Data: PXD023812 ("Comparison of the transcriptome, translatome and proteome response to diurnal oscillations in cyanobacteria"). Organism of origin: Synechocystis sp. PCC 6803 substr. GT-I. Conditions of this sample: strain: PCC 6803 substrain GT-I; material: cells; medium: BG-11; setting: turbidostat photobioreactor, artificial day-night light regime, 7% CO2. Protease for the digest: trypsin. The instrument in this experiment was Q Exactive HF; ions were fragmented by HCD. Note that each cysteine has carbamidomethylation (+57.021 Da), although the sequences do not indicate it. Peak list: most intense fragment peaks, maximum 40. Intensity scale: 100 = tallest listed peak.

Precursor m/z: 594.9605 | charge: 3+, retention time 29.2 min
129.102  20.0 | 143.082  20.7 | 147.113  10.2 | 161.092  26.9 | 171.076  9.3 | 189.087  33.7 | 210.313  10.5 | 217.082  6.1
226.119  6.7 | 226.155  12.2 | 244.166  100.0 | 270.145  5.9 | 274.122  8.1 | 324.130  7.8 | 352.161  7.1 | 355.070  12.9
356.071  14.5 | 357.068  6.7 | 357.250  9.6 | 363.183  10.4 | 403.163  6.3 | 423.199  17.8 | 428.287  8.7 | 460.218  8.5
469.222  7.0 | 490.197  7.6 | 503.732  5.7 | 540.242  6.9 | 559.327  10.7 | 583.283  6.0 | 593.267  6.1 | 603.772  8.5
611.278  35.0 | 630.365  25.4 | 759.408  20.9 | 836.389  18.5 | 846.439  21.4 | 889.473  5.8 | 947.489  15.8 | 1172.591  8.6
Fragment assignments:
* 129.10 = y_1-H2O+
* 147.11 = y_1+
* 161.09 = a_2+
* 171.08 = b_2-H2O+
* 189.09 = b_2+
* 217.08 = int SE
* 226.12 = int PQ
* 226.16 = y_2-H2O+
* 244.17 = y_2+
* 270.15 = b_3-H2O+
* 274.12 = int AMA
* 324.13 = int DHA
* 352.16 = int VDH
* 357.25 = y_3+
* 403.16 = int EAMA
* 423.20 = int VDHA
* 428.29 = y_4+
* 460.22 = b_9-H2O++
* 469.22 = b_9++
* 503.73 = b_10-H2O++
* 540.24 = b_5+
* 559.33 = y_5+
* 583.28 = a_6+
* 593.27 = b_6-H2O+
* 603.77 = b_12-H2O++
* 611.28 = b_6+
* 630.37 = y_6+
* 759.41 = y_7+
* 836.39 = b_8+
* 846.44 = y_8+
* 947.49 = y_9+
* 1172.59 = y_11+
Rank 1: STVDHAPQTSEAMAIPK
Confidence: secure, 99%
Modifications: none | Formula: C75H123N21O27S | Calculated monoisotopic mass: 1781.8618 Da | Error: -1.2 ppm | Share of listed intensity explained: 85% | Cleavages seen: 12 of 16 | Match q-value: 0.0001 | Protein match: 47 kD protein (slr0609, P74756) | Taxon: Synechocystis sp. | Observed mass: 1781.860 Da